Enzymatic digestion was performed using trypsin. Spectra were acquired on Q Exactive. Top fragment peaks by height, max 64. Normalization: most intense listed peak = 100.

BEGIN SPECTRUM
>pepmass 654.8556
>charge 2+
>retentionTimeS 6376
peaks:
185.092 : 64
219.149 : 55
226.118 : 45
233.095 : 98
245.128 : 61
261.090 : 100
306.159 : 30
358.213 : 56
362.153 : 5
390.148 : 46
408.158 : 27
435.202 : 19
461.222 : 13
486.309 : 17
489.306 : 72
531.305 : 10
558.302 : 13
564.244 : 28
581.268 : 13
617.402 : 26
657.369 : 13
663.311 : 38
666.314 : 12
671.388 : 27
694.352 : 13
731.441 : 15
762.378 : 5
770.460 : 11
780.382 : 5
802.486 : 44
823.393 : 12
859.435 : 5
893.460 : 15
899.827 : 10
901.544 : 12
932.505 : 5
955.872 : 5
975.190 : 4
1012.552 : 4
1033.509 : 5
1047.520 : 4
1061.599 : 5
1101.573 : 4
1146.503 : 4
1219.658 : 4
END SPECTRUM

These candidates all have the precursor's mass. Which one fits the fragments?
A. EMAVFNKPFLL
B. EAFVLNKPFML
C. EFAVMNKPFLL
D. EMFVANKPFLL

D. A count of matched b and y ions gives 4 for A, 0 for B, 3 for C and 7 for D.

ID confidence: 99%
Peak assignments: 233.10: a2 | 245.13: PF internal | 261.09: b2 | 358.21: PFL internal | 390.15: b3-H2O | 408.16: b3 | 486.31: KPFL internal | 489.31: y4 | 617.40: y5 | 731.44: y6 | 802.49: y7 | 901.54: y8